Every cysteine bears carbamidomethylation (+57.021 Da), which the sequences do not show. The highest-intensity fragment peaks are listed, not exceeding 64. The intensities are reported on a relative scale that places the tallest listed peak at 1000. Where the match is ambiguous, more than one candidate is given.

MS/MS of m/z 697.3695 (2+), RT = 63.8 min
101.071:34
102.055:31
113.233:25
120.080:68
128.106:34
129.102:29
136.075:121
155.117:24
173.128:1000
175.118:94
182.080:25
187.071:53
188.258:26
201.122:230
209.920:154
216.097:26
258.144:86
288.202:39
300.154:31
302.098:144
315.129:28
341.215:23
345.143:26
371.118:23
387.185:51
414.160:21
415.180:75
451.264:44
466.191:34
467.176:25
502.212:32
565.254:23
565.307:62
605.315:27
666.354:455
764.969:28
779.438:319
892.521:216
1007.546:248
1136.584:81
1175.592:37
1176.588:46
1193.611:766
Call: SIGEDLITNYIR - very strong, 99%
PTMs: none
Calculated monoisotopic mass: 1392.7249 Da
Share of listed intensity explained: 86%
Cleavages seen: 10 of 11
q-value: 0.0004
Protein match: Aminopeptidase NAALADL1-like (LOC116297040, A0A6P8HXE0)
Protein positions: 61-72
Peptide ends: one end was not made by the enzyme
Order not shown by the fragments: S1-I2
What each peak is: y1 = 175.118; y2 = 288.202; y3 = 451.264; y4 = 565.307; y5 = 666.354; y6 = 779.438; y7 = 892.521; y8 = 1007.546; y9 = 1136.584; y10 = 1193.611; b2 = 201.122; b3 = 258.144; b4 = 387.185; b5 = 502.212; y10-H2O = 1175.592; y10-NH3 = 1176.588; a2 = 173.128; internal GE = 187.071; internal TN = 216.097; internal IGE = 300.154; internal GED = 302.098; internal IGED = 415.180; imm. E = 102.055; imm. Y = 136.075

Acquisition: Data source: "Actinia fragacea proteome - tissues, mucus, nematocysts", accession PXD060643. organism=Actinia fragacea. Recorded for this sample: extract: SDT buffer protein extract, trypsin digest. Digestion protease: trypsin. Mass spectrometer: Q Exactive HF.